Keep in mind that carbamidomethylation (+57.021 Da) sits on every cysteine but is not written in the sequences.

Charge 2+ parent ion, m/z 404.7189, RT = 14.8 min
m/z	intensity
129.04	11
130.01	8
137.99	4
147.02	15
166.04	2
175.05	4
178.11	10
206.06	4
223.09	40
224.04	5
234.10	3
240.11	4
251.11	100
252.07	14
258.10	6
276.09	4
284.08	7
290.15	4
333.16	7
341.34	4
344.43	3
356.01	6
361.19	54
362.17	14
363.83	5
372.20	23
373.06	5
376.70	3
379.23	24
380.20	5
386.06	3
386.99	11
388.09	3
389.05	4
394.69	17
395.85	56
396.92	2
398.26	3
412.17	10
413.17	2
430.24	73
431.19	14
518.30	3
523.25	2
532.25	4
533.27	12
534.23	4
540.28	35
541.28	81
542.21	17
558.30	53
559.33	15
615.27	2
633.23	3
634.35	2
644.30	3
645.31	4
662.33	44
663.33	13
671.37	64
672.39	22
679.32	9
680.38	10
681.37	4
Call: HLQPGEK
Confidence: 99%
Mods: none
Bond coverage: 6 of 6
Source protein: Uncharacterized protein (TIGR00266 family) (HNR31_000680, A0A7V9Z4R4)
Species: Thermaerobacillus caldiproteolyticus
Neutral mass: 807.423 Da
Order taken from the database: none
Peaks accounted for: [(129.04, "y1-H2O"), (147.02, "y1"), (223.09, "a2"), (251.11, "b2"), (258.10, "y2-H2O"), (276.09, "y2"), (333.16, "y3"), (361.19, "b3-H2O"), (379.23, "b3"), (380.20, "b3 M+1"), (395.85, "precursor-H2O 2+"), (412.17, "y4-H2O"), (430.24, "y4"), (431.19, "y4 M+1"), (533.27, "b5"), (534.23, "b5 M+1"), (541.28, "y5-NH3"), (542.21, "y5-NH3 M+1"), (558.30, "y5"), (559.33, "y5 M+1"), (644.30, "b6-H2O"), (645.31, "b6-NH3"), (662.33, "b6"), (663.33, "b6 M+1"), (671.37, "y6"), (672.39, "y6 M+1")]

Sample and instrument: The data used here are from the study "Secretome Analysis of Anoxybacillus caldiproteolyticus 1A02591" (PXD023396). The origin of the sample is Thermaerobacillus caldiproteolyticus. Protease used: trypsin. MS/MS on LTQ Orbitrap Elite, fragmentation by CID. Expect fragment mass errors of up to 0.5 m/z.